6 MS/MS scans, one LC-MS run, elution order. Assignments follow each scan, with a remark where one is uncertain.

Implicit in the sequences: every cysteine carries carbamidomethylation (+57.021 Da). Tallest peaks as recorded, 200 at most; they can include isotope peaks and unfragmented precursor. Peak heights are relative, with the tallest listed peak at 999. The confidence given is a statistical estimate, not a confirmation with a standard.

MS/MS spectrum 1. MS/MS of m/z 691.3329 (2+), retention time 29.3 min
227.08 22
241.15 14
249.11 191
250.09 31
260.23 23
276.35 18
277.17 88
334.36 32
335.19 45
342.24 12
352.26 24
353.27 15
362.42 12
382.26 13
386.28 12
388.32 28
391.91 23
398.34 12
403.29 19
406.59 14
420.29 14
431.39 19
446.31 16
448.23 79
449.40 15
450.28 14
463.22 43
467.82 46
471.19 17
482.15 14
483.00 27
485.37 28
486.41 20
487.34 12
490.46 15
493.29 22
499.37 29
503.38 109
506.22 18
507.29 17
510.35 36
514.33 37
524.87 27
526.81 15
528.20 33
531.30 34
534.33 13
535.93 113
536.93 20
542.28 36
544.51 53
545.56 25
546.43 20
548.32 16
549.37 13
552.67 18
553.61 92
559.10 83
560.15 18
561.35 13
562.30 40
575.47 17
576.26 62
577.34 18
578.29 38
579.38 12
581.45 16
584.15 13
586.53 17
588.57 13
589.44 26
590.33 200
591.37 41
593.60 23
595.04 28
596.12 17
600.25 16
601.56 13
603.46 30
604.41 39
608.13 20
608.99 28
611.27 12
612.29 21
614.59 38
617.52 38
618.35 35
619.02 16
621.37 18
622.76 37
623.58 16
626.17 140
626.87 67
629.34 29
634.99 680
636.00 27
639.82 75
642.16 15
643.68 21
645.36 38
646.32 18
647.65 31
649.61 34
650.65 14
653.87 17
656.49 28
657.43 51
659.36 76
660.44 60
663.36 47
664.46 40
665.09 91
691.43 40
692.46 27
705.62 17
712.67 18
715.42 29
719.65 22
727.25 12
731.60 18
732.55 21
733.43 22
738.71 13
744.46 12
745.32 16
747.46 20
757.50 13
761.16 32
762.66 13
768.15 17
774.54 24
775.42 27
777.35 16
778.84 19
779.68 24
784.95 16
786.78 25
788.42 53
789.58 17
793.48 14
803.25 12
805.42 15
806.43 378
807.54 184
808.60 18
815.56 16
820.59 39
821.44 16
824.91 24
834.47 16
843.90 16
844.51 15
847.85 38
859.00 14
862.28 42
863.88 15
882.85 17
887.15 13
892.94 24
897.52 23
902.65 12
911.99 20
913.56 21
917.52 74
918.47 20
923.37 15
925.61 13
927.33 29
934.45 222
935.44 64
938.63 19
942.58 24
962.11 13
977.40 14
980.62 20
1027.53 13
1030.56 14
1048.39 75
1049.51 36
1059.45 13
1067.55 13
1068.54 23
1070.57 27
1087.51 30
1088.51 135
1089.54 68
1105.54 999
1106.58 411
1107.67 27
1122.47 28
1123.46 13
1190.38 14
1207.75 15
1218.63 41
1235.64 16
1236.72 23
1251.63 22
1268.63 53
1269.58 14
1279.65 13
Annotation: -
Matches: no confident match
Precursor neutral mass: 1380.651 Da

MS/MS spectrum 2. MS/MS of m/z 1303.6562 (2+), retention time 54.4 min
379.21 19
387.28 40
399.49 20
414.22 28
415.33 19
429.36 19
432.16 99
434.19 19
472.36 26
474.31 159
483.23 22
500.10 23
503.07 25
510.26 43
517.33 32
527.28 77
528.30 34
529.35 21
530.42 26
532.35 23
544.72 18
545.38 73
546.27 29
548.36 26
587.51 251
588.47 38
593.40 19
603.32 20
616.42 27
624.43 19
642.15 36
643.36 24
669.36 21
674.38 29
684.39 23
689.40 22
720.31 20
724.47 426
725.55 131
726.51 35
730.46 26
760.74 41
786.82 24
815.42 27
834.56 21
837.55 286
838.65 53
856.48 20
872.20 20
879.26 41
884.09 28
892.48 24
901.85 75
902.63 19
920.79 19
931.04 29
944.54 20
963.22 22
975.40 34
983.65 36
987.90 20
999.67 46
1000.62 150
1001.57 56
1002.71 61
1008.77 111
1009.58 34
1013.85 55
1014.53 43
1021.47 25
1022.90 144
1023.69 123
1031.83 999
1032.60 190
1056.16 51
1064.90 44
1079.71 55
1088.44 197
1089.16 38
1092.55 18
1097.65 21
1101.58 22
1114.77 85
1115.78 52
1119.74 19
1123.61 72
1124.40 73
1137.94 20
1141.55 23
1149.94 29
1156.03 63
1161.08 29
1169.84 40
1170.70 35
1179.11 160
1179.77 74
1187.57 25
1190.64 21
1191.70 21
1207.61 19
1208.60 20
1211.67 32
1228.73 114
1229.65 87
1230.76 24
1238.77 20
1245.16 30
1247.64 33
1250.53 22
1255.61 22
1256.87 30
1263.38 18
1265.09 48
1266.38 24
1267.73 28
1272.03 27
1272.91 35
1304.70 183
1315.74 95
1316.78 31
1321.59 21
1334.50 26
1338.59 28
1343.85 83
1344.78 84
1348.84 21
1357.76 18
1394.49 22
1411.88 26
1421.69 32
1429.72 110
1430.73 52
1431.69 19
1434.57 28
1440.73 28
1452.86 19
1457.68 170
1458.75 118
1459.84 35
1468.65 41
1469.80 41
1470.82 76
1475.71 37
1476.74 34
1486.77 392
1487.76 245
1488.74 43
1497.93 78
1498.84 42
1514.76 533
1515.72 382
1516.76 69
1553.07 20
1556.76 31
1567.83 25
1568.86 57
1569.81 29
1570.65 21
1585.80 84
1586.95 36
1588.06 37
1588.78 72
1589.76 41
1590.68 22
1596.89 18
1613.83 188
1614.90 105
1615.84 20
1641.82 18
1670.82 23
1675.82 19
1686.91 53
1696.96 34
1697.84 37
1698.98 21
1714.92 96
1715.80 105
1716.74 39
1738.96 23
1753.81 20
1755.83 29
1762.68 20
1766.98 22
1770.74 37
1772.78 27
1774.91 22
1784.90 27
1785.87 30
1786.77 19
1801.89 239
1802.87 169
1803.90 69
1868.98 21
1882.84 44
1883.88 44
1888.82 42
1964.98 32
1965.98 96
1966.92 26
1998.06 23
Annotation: [(387.28, "y3 +VLR"), (474.31, "y4 +S"), (587.51, "y5 +L"), (724.47, "y6 +H"), (837.55, "y7 +L"), (1000.62, "y8 +Y"), (1228.73, "y10 +NN"), (1343.85, "y11 +S[Formyl]"), (1457.68, "y12 +N"), (1514.76, "y13 +G"), (1613.83, "y14 +V"), (1714.92, "y15 +T"), (1801.89, "y16 +S"), (1964.98, "y17 +Y"), (1031.83, "y18++ +P"), (1088.44, "y19++ +L"), (432.16, "b4"), (545.38, "b5 +L"), (892.48, "b8 +PYS"), (1092.55, "b10 +TV"), (1882.84, "b17"), (1097.65, "y9-NH3"), (1211.67, "y10-NH3"), (1440.73, "y12-NH3"), (1696.96, "y15-H2O"), (1784.90, "y16-NH3"), (414.22, "b4-H2O"), (527.28, "b5-H2O"), (975.40, "b9-H2O"), (1475.71, "b14-NH3"), (1588.78, "b15-H2O"), (517.33, "a5"), (1114.77, "y9 or y20-H2O++"), (546.27, "b5 13C"), (588.47, "y5 13C"), (725.55, "y6 13C"), (838.65, "y7 13C"), (1001.57, "y8 13C"), (1229.65, "y10 13C"), (1344.78, "y11 13C"), (1458.75, "y12 13C"), (1476.74, "b14-NH3 13C"), (1515.72, "y13 13C"), (1614.90, "y14 13C"), (1715.80, "y15 13C"), (1785.87, "y16-NH3 13C"), (1802.87, "y16 13C"), (1883.88, "b17 13C")]
Matches:
  TMQALPYSTVGNS[Formyl]NNYLHLSVLR: very weak, 35%
  TMQALPYST[Formyl]VGNSNNYLHLSVLR: very weak, 30%
  TMQALPYS[Formyl]TVGNSNNYLHLSVLR: very weak, 15%
Precursor neutral mass: 2605.298 Da

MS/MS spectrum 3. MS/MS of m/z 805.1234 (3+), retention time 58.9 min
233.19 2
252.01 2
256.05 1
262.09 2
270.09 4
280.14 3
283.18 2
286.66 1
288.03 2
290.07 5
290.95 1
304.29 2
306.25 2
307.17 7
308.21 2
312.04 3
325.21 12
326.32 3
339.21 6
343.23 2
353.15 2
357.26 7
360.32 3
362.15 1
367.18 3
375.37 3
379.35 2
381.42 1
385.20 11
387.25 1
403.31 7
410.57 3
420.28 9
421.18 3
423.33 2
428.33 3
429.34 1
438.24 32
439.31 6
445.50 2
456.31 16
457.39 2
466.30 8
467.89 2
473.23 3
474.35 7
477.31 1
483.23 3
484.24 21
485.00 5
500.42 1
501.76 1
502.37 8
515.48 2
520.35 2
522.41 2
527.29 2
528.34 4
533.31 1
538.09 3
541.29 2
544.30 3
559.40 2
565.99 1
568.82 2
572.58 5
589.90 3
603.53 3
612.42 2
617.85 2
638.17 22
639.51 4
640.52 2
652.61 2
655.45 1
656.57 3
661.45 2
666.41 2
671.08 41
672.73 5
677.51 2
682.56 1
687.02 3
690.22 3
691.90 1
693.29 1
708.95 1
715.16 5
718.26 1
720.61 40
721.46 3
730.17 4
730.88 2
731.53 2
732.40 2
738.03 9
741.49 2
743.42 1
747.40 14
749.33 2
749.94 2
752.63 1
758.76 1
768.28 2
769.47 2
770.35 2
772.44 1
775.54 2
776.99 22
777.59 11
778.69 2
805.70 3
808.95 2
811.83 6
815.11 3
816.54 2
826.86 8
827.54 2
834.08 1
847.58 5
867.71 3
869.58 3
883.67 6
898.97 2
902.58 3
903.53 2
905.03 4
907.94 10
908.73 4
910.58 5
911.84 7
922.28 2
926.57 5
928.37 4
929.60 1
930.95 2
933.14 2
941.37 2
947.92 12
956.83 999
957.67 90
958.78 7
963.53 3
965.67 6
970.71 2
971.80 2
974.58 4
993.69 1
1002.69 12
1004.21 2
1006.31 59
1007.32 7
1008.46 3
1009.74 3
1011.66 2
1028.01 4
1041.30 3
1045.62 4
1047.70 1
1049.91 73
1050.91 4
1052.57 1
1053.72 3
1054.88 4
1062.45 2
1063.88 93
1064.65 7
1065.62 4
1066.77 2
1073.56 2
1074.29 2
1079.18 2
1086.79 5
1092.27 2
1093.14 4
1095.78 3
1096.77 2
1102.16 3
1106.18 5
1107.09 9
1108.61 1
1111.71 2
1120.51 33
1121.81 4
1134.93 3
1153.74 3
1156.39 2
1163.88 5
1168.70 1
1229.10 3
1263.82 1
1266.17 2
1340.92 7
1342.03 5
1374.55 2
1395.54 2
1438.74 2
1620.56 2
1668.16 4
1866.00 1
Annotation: [(720.61, "y13++"), (956.83, "y17++"), (638.17, "y17+++"), (1006.31, "y18++ +V"), (1063.88, "y19++ +S[Formyl]"), (1120.51, "y20++ +L"), (484.24, "b5-H2O")]
Matches:
  SSLS[Formyl]VPYVIVPLKTGLQEVEVK: very weak, 15%
  S[Formyl]SLSVPYVIVPLKTGLQEVEVK: very weak, 10%
  SS[Formyl]LSVPYVIVPLKTGLQEVEVK: very weak, 10%
Precursor neutral mass: 2412.348 Da

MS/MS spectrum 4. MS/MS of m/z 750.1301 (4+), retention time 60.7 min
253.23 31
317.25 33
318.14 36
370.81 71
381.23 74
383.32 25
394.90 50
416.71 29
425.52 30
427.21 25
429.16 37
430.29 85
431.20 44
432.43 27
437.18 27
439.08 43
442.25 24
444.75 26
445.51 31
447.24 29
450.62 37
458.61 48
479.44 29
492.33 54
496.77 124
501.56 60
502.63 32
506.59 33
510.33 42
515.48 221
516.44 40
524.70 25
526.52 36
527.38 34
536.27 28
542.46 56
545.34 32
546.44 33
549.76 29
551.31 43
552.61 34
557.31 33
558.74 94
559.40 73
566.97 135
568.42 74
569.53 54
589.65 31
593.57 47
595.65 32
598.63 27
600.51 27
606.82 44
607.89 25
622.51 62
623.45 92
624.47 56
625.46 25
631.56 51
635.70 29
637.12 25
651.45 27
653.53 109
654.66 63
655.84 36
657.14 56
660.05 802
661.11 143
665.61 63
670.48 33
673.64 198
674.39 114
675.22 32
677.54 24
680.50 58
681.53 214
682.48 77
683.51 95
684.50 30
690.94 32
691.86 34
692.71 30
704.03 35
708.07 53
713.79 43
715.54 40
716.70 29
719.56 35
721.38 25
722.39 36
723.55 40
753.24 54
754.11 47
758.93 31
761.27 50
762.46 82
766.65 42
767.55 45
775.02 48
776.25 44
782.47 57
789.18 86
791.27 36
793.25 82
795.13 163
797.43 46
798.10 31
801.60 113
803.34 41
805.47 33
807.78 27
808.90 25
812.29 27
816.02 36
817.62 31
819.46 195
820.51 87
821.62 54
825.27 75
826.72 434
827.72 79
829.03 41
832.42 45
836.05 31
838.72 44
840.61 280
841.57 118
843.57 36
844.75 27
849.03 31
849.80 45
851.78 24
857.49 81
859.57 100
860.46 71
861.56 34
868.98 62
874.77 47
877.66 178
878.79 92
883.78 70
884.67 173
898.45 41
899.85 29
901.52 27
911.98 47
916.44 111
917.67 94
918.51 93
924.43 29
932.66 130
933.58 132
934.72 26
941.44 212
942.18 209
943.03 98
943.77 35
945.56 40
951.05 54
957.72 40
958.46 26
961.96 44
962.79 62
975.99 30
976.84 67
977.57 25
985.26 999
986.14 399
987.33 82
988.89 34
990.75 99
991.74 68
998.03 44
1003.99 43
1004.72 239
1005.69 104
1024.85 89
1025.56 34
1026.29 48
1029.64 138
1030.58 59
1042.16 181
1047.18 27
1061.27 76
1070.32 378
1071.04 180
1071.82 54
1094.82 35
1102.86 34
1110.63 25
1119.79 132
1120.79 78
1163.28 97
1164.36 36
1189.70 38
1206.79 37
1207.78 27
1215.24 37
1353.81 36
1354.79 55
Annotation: [(593.57, "y5"), (680.50, "y6 +S"), (1004.72, "y9 +PNL"), (566.97, "y10++ +K"), (660.05, "y12++ +GE"), (826.72, "y14++ +FW"), (941.44, "y16++ +S[Formyl]D"), (985.26, "y17++ +S"), (1070.32, "y19++ +GL"), (1163.28, "y20++ +W"), (857.49, "y22+++ +LM"), (542.46, "b4"), (859.57, "b6 +MW"), (916.44, "b7 +G"), (1029.64, "b8 +L"), (515.48, "b8++"), (840.61, "b13++"), (933.58, "b15++ +GE"), (430.29, "y4 or b6++"), (860.46, "b6 13C"), (1005.69, "y9 13C"), (1030.58, "b8 13C")]
Matches:
  KHYLMWGLSS[Formyl]DFWGEKPNLSYIIGK: strong, 85%
Taxon: Homo sapiens; Precursor neutral mass: 2996.491 Da

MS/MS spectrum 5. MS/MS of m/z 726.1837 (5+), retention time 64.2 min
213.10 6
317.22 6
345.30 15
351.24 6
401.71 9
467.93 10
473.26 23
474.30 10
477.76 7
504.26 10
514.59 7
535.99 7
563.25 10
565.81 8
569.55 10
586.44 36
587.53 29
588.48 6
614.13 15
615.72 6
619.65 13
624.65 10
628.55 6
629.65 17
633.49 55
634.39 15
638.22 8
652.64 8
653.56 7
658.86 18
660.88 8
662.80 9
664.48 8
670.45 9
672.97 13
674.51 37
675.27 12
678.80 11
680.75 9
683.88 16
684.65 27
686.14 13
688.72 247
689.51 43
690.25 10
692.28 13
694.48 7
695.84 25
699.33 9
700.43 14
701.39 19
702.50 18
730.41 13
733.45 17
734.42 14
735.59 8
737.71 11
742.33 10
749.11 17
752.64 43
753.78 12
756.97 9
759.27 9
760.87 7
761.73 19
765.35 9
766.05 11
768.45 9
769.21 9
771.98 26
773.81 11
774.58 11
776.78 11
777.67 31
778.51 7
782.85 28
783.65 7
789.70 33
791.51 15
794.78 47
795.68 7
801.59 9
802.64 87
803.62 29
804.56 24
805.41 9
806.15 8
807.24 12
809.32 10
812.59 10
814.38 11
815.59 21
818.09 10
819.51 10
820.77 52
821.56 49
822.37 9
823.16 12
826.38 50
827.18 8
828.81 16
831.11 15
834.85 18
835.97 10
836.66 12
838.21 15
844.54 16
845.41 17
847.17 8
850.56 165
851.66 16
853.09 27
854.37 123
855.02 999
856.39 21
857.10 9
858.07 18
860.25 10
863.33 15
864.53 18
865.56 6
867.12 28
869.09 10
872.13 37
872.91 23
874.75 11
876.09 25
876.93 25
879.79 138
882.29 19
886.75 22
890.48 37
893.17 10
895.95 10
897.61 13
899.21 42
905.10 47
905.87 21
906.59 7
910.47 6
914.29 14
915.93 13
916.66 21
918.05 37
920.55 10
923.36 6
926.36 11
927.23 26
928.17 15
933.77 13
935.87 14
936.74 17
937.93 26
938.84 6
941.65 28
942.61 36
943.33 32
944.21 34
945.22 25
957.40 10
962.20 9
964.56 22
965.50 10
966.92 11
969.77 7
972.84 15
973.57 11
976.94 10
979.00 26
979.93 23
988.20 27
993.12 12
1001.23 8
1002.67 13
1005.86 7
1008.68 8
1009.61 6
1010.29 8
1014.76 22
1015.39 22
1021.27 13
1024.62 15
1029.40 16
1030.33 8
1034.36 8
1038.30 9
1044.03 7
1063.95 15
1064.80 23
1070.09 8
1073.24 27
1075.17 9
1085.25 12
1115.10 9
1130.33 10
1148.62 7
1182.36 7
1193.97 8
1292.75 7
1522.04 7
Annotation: [(473.26, "y4"), (586.44, "y5 +L"), (802.64, "y7 +TD"), (886.75, "y16++"), (944.21, "y17++ +D"), (850.56, "b8"), (633.49, "b12++"), (803.62, "y7 13C"), (851.66, "b8 13C")]
Matches:
  LVN[Deamidated]GQSHISLSKAEFQDALEKLNMGITDLQGLR: moderate, 65%
  LVNGQSHISLSKAEFQDALEKLN[Deamidated]MGITDLQGLR: very weak, 5%
  LVNGQ[Deamidated]SHISLSKAEFQDALEKLNMGITDLQGLR: very weak, 5%
Precursor neutral mass: 3625.882 Da

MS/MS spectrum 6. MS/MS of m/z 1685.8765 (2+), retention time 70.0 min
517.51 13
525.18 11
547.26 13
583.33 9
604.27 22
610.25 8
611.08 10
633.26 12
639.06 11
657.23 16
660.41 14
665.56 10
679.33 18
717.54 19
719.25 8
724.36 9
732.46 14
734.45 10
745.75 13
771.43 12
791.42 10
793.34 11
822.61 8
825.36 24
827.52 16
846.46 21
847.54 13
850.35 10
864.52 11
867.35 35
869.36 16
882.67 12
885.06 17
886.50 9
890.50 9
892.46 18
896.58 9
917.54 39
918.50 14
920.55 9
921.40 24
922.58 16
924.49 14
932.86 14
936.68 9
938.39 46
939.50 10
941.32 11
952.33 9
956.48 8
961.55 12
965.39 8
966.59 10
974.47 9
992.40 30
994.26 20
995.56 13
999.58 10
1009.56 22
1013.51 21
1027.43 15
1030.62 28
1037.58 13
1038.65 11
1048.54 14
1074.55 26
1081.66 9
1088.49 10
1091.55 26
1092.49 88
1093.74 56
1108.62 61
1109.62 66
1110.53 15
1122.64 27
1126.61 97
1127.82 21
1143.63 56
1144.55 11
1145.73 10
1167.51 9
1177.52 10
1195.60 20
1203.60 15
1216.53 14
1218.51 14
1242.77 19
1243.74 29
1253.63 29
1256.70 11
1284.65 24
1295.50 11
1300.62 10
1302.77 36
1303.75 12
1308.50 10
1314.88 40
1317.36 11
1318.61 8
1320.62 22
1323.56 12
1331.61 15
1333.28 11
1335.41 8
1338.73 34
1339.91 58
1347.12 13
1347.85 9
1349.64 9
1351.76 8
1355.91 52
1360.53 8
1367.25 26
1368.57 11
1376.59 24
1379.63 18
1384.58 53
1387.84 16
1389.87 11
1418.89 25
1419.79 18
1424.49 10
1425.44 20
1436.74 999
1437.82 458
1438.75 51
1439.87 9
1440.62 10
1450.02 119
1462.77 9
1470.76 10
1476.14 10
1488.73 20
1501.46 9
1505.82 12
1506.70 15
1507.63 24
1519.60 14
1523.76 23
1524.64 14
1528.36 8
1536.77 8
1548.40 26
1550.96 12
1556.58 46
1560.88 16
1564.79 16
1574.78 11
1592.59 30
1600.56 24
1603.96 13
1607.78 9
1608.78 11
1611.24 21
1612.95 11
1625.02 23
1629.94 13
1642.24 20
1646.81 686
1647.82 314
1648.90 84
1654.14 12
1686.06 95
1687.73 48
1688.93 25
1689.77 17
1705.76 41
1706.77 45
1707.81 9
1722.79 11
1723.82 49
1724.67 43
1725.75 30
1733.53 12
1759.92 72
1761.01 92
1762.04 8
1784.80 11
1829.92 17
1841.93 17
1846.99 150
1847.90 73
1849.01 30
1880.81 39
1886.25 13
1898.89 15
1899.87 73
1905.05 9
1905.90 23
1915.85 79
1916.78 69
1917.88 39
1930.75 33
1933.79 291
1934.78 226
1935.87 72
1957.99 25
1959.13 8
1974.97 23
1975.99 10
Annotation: [(604.27, "y6"), (846.46, "y8 +EL"), (917.54, "y9 +A"), (1030.62, "y10 +L"), (1143.63, "y11 +I"), (1436.74, "y14 +PPV"), (1646.81, "y16 +PI"), (1759.92, "y17 +L"), (1846.99, "y18 +S"), (1974.97, "y19 +Q"), (1122.64, "y22++ +PDG"), (1450.02, "y28++"), (1126.61, "b11"), (1338.73, "b13 +PD"), (1523.76, "b15 +GQ"), (1723.82, "b17 +SL"), (1933.79, "b19 +PI"), (1418.89, "y14-H2O"), (1957.99, "y19-NH3"), (867.35, "b9-H2O"), (1108.62, "b11-H2O"), (1109.62, "b11-NH3"), (1320.62, "b13-H2O"), (1592.59, "b16-H2O"), (1705.76, "b17-H2O"), (1915.85, "b19-H2O"), (1905.90, "a19"), (847.54, "y8 13C"), (918.50, "y9 13C"), (1110.53, "b11-NH3 13C"), (1144.55, "y11 13C"), (1419.79, "y14-H2O 13C"), (1437.82, "y14 13C"), (1524.64, "b15 13C"), (1647.82, "y16 13C"), (1724.67, "b17 13C"), (1761.01, "y17 13C"), (1847.90, "y18 13C"), (1934.78, "b19 13C"), (1959.13, "y19-NH3 13C"), (1975.99, "y19 13C")]
Matches:
  VASVDMGPQQLPDGQSLPIPPVILAELGSDPTK at M+1: strong, 90%
Taxon: Homo sapiens; Precursor neutral mass: 3369.738 Da (M+1 peak)

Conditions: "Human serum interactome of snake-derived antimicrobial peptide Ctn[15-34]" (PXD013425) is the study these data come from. organism=Homo sapiens. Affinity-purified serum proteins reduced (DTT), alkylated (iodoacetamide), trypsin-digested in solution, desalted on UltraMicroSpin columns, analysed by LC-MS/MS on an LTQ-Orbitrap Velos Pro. The digest was prepared with trypsin. Precursors were fragmented using CID; instrument: LTQ Orbitrap Velos. Fragment tolerance: 0.5 m/z.